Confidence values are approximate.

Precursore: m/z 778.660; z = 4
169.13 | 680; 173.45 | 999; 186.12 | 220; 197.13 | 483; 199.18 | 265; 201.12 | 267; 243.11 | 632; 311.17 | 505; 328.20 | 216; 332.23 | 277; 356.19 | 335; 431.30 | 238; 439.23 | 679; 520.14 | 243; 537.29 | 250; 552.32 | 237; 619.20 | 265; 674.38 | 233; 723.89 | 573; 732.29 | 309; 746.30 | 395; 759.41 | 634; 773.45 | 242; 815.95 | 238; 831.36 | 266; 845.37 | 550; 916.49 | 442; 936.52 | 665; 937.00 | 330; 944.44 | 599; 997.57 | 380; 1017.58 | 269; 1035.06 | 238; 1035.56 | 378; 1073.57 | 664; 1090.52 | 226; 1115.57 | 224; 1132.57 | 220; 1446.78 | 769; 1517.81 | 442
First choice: LLDEC[+57.0215]DVVVPVNQIAPYLHYVNEVGKK (confidence 0.99)
PTMs: carbamidomethylation on C5
Formula: C141H223N35O42S
Calculated mass: 3110.6111 Da
Backbone bonds with an ion: 14 of 26
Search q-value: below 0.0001
Taxon: Fusobacterium nucleatum
Stretches of unproven order: L1-D6, P10-V11, N12-Q13, P16-L18, N22-E23, G25-K27
Ion assignments: y_3 (332.23) | y_4 (431.30) | y_6 (674.38) | y_7 (773.45) | y_8 (936.52) | y_9 (1073.57) | y_9++ (537.29) | y_12 (1446.78) | y_12++ (723.89) | y_13 (1517.81) | y_13++ (759.41) | y_14++ (815.95) | y_16++ (937.00) | y_18++ (1035.06) | b_6 (746.30) | b_7 (845.37) | b_8 (944.44) | a_2 (199.18) | VP-CO internal (169.13) | GK internal (186.12) | VP internal (197.13) | NQ internal (243.11) | PVN internal (311.17) | NQI internal (356.19) | PVNQ internal (439.23) | DEC[+57.0215]D internal (520.14) | PVNQI internal (552.32) | y_18++ isotope (1035.56)

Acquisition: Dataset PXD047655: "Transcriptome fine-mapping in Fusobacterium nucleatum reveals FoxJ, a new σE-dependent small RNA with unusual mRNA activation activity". This sample is of Fusobacterium nucleatum subsp. nucleatum ATCC 23726 origin. Recorded for this sample: strain: ATCC 23726; material: cells; genome: NZ_CP028109.1. Digested with trypsin. Instrument: Orbitrap Fusion, HCD.